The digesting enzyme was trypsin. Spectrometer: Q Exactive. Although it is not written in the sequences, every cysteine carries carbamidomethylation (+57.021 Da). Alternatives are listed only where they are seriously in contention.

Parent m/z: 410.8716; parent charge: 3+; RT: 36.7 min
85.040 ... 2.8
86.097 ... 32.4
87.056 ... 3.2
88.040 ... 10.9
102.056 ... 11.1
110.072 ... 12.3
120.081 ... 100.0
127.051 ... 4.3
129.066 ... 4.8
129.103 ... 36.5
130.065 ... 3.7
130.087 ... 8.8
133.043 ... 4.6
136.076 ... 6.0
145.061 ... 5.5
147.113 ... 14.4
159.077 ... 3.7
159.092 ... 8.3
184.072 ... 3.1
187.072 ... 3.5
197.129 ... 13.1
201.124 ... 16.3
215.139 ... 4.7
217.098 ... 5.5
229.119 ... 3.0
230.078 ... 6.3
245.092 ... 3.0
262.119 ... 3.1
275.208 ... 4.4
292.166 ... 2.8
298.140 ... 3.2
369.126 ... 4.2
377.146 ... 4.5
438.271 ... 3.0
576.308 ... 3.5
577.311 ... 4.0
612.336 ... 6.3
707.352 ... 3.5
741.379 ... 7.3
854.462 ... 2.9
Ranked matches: {"FNDLESSYKK": "firm"}
Modified residues: none
Chemical formula: C55H83N13O19
Matched intensity: 74%
Bonds covered: 7 of 9
Precursor neutral mass: 1229.593 Da
Stretches of unproven order: F1-N2
Fragment matches: 86.097 imm L/I, 87.056 imm N, 88.040 imm D, 102.056 imm E, 120.081 imm F, 129.103 y1-H2O, 130.087 y1-NH3, 136.076 imm Y, 147.113 y1, 201.124 internal-DL-CO, 229.119 internal-DL, 230.078 internal-ND, 245.092 b2-NH3, 262.119 b2, 275.208 y2, 292.166 internal-YK, 377.146 b3, 438.271 y3, 612.336 y5, 741.379 y6, 854.462 y7